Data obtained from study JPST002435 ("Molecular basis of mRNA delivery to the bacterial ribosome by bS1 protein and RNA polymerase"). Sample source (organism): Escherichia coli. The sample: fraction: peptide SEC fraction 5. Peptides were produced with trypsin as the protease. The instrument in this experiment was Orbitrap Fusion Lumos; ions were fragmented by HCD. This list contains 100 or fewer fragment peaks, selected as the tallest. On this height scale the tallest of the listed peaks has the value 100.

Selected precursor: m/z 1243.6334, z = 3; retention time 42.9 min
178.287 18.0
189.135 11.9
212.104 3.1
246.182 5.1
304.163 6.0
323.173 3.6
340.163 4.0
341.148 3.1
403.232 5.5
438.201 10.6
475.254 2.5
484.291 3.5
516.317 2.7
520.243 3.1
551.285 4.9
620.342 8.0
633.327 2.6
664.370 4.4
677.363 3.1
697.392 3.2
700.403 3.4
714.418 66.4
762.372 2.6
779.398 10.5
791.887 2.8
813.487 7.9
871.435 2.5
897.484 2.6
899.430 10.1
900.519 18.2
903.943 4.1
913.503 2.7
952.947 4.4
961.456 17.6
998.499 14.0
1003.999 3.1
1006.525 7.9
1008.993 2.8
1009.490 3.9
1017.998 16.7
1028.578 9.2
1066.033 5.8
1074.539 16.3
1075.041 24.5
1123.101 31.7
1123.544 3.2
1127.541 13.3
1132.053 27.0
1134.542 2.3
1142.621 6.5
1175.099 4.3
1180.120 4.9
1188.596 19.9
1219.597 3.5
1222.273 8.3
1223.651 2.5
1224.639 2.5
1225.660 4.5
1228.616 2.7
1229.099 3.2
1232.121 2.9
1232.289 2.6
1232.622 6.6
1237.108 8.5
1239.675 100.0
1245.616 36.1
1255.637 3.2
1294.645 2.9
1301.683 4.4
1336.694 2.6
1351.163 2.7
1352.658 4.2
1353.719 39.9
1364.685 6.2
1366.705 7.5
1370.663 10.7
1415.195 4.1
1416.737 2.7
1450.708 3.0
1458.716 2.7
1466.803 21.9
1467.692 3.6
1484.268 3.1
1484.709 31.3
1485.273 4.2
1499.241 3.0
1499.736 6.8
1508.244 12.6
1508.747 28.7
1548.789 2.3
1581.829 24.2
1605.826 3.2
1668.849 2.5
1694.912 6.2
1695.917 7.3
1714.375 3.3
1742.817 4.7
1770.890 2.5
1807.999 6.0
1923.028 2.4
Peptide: GVSFEIEHVEKDNPPQDLIDLNPNQSVPTLVDR(me) 80%; or GVSFEIEHVEKDNPPQDLIDLNPNQSVPTLVD(me)R 10%
Too few site-determining ions to place the modification firmly.
Protein's organism: Escherichia coli
What each peak is (best match): 189.135 (y1 +R(me)); 304.163 (y2 +D); 403.232 (y3 +V); 516.317 (y4 +L); 714.418 (y6 +PT); 813.487 (y7 +V); 900.519 (y8 +S); 1028.578 (y9 +Q); 1142.621 (y10 +N); 1239.675 (y11 +P); 620.342 (y11(2+)); 1353.719 (y12 +N); 677.363 (y12(2+)); 1466.803 (y13 +L); 1581.829 (y14 +D); 1694.912 (y15 +I); 1807.999 (y16 +L); 1923.028 (y17 +D); 1123.101 (y20(2+) +PPQ); 1180.120 (y21(2+) +N); 1301.683 (y23(2+) +KD); 1484.268 (y26(2+) +HVE); 1548.789 (y27(2+) +E); 520.243 (b5); 633.327 (b6 +I); 762.372 (b7 +E); 899.430 (b8 +H); 998.499 (b9 +V); 1127.541 (b10 +E); 1255.637 (b11 +K); 1370.663 (b12 +D); 1484.709 (b13 +N); 903.943 (b16(2+) +PPQ); 961.456 (b17(2+) +D); 1017.998 (b18(2+) +L); 1074.539 (b19(2+) +I); 1132.053 (b20(2+) +D); 1188.596 (b21(2+) +L); 1245.616 (b22(2+) +N); 1351.163 (b24(2+) +PN); 1415.195 (b25(2+) +Q); 1458.716 (b26(2+) +S); 1508.244 (b27(2+) +V); 1770.890 (b32(2+)); 697.392 (y6-NH3); 1336.694 (y12-NH3); 1352.658 (b12-H2O); 1467.692 (b13-NH3); 952.947 (b17-NH3(2+)); 1008.993 (b18-H2O(2+)); 1009.490 (b18-NH3(2+)); 1066.033 (b19-NH3(2+)); 1123.544 (b20-NH3(2+)); 1237.108 (b22-NH3(2+)); 1499.241 (b27-H2O(2+)); 1499.736 (b27-NH3(2+)); 871.435 (a8); 212.104 (int NP); 323.173 (int PPQ); 340.163 (int PNQ); 341.148 (int PQD); 438.201 (int PPQD); 551.285 (int PPQDL); 664.370 (int PPQDLI); 1075.041 (b19(2+) iso1); 1508.747 (b27(2+) iso1); 1695.917 (y15 iso1)